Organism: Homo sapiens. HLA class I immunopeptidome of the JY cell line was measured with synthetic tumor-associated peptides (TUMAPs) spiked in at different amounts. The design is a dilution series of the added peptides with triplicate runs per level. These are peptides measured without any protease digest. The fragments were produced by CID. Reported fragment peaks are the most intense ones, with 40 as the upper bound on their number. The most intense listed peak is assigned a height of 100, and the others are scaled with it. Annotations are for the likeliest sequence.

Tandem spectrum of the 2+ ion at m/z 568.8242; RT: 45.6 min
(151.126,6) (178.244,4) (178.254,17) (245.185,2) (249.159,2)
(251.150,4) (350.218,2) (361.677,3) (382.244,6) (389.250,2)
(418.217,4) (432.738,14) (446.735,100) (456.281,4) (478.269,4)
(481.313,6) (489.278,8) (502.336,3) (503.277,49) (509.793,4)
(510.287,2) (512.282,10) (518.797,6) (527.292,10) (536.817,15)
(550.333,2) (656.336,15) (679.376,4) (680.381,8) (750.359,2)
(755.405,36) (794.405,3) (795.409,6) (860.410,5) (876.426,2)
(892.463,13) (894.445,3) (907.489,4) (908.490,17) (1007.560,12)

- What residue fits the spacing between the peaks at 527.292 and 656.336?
  Measured gap 129.044 versus residue mass 129.043: a match to glutamate (E).

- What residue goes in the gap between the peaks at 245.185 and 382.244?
  The step is 137.059; histidine (H) has residue mass 137.059 and matches it.

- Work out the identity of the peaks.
  245.185 -> y(2)+, 382.244 -> y(3)+, 481.313 -> y(4)+, 527.292 -> b(4)+, 656.336 -> b(5)+, 755.405 -> b(6)+, 892.463 -> b(7)+, 446.735 -> b(7)++, 503.277 -> b(8)++, 251.150 -> int(HL), 350.218 -> int(VHL)

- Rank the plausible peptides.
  {"RLQEEVHLL": 0.99}
Apparently also in the isolation window: KVIDEIYRV (2+, m/z 567.83): 456.281 -> b(4)+, 550.333 -> y(4)+, 679.376 -> y(5)+, 794.405 -> y(6)+, 907.489 -> y(7)+